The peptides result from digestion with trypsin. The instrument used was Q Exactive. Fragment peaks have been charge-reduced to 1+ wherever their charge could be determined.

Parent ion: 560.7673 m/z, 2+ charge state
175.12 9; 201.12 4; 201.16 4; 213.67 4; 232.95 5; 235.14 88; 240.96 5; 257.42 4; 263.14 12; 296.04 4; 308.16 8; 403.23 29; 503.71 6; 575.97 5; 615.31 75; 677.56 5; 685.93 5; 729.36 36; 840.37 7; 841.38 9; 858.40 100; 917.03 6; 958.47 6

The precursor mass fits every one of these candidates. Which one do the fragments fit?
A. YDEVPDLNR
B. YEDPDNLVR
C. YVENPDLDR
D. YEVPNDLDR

Candidate C. Matching the b and y ions to the spectrum gives 1 for A, 1 for B, 7 for C and 3 for D.

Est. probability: 0.99
Marked peaks:
- y1, 175.12
- a2, 235.14
- b2, 263.14
- y5++, 308.16
- y3, 403.23
- y5, 615.31
- y6, 729.36
- y7-NH3, 841.38
- y7, 858.40